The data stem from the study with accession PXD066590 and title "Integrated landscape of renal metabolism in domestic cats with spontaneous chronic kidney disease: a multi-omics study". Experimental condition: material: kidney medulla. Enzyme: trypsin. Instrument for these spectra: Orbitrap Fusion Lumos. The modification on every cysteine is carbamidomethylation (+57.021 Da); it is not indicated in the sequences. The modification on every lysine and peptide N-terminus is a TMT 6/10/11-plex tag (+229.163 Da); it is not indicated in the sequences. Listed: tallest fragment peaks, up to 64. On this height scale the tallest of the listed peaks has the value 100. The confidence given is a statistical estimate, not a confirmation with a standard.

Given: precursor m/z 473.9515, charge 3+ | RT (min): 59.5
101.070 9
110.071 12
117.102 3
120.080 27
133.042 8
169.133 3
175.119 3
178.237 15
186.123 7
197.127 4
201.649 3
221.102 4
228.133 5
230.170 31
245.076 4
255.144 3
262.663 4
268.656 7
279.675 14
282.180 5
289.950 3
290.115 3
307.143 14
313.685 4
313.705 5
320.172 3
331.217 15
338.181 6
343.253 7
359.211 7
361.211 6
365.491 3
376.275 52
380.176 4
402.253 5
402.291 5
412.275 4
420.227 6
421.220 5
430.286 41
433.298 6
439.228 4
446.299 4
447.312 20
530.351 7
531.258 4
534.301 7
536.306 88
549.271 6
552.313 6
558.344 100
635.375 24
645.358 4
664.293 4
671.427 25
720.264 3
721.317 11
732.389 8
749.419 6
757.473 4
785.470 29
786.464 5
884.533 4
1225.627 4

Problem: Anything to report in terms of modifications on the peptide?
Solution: No, nothing to report.

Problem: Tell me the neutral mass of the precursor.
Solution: 1418.833 Da, from (m/z − 1.00728) × 3.

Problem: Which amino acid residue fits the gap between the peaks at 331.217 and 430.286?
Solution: The two peaks differ by 99.069; this matches valine (V), residue mass 99.068.

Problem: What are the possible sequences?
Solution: TVQLNVCK, probability 99%

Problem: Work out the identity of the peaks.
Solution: 376.275 y1 +K, 536.306 y2 +C, 268.656 y2++, 635.375 y3 +V, 749.419 y4 +N, 331.217 b1 +T, 430.286 b2 +V, 558.344 b3 +Q, 671.427 b4 +L, 785.470 b5 +N, 884.533 b6 +V, 732.389 y4-NH3, 412.275 b2-H2O, 402.291 a2, 530.351 a3, 757.473 a5, 228.133 int. VQ, 101.070 imm Q, 133.042 imm C(cam), 230.170 intact tag

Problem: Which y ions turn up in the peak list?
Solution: y1, y2, y3 and y4.